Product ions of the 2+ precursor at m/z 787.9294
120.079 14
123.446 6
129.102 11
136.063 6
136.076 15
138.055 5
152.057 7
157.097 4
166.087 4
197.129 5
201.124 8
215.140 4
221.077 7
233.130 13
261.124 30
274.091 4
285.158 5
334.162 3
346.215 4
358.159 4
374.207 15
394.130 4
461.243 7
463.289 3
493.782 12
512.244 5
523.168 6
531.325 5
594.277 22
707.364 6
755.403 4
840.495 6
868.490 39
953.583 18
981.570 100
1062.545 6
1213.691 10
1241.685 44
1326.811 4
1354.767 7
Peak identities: 221.077 (y2), 334.162 (y3), 594.277 (y5), 707.364 (y6), 755.403 (b6), 868.490 (b7), 981.570 (b8), 1241.685 (b10), 1354.767 (b11), 840.495 (a7), 953.583 (a8), 1213.691 (a10), 201.124 (internal IS), 233.130 (internal PY-CO), 261.124 (internal PY), 374.207 (internal LPY), 136.076 (Imm-Y)
Match: EEIRNLILPYISD (prob. 0.90)
Chemical formula: C71H115N17O23
Theoretical neutral mass: 1573.8352 Da
Intensity explained: 72%
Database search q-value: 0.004
Protein: Phosphatidylinositol 4-kinase type 2-beta (PI4K2B, Q8TCG2)
Residues: 376-388
Protein's organism: Homo sapiens
Neutral mass: 1573.844 Da

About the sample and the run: The sample derives from Homo sapiens. Conditions of this sample: strain: C1R.B*35:01; material: B-lymphoblastoid cells; genotype: transfected with HLA-B*35:01; treatment: uninfected; extract: HLA class I peptides immunopurified with W6/32 antibody; fraction: pool 9. A protease was not used on the sample before the peptides were measured. Run on Q Exactive.